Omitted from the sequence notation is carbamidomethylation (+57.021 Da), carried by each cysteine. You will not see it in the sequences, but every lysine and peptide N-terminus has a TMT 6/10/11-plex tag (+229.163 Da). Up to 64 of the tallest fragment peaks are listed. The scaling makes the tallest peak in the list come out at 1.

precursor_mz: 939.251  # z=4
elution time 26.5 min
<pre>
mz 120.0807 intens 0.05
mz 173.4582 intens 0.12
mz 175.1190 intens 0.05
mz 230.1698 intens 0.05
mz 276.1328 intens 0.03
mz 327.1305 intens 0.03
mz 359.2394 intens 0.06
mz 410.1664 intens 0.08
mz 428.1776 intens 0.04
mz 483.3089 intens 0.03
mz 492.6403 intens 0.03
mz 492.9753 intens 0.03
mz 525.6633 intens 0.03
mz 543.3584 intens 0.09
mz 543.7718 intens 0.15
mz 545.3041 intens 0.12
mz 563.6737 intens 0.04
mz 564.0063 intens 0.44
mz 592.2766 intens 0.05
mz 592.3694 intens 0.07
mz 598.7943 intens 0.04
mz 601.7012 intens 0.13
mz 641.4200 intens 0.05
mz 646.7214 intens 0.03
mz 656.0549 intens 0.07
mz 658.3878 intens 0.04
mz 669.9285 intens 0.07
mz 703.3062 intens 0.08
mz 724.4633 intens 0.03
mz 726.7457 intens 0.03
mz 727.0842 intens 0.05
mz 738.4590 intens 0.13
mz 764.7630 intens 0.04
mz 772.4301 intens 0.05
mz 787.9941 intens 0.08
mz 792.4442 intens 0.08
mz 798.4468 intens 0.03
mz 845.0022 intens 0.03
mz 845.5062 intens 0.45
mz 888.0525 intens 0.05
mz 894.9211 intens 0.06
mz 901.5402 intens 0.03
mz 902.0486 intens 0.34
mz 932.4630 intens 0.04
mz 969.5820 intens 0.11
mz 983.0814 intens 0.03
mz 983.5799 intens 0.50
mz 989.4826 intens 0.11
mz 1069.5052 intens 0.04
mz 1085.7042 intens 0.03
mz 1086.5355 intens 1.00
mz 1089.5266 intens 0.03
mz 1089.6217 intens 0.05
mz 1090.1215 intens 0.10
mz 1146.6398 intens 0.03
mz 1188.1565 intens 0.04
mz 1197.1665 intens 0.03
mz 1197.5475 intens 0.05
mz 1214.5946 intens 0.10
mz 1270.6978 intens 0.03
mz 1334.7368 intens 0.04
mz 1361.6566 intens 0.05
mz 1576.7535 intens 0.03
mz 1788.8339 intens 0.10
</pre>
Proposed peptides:
* SIGIQKPVGHVDIYPN(deam)GGTFQPGCNIGEAIR, 0.98
PTMs: deamidation on N16
Molecular formula: C161[13C]8H267N43[15N]2O49S
Explained intensity: 85%
Bond coverage: 20 of 30
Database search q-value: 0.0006
Protein match: Lipoprotein lipase (LPL, P06858)
Residues: 220-250
Order not fixed by the main ion series: S1-K6, P7-V8, P15-N16, G27-E28, A29-I30
Fragment annotation: 175.1190: y1, 359.2394: y3, 545.3041: y5, 658.3878: y6, 772.4301: y7, 932.4630: y8, 989.4826: y9, 1086.5355: y10, 543.7718: y10^2+, 1214.5946: y11, 1361.6566: y12, 1576.7535: y15, 1788.8339: y17, 894.9211: y17^2+, 1085.7042: b6, 543.3584: b6^2+, 641.4200: b8^2+, 669.9285: b9^2+, 738.4590: b10^2+, 492.6403: b10^3+, 787.9941: b11^2+, 525.6633: b11^3+, 845.5062: b12^2+, 564.0063: b12^3+, 902.0486: b13^2+, 601.7012: b13^3+, 983.5799: b14^2+, 656.0549: b14^3+, 1089.6217: b16^2+, 726.7457: b16^3+, 1146.6398: b18^2+, 764.7630: b18^3+, 1197.1665: b19^2+, 798.4468: b19^3+, 1270.6978: b20^2+, 1334.7368: b21^2+, 1069.5052: y10-NH3, 598.7943: y11-H2O^2+, 1188.1565: b19-H2O^2+, 276.1328: int(FQ), 327.1305: int(PN(deam)GG), 428.1776: int(PN(deam)GGT), 120.0807: imm F, 230.1698: tag ion, 492.9753: b10^3+ iso1, 727.0842: b16^3+ iso1, 1090.1215: b16^2+ iso1

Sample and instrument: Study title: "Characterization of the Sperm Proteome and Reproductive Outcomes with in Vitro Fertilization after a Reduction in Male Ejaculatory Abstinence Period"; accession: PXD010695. organism=Homo sapiens. Sample details: material: sperm from semen; clinical group: normal. Digest: trypsin. For these measurements the instrument was Orbitrap Fusion and fragmentation was done by HCD.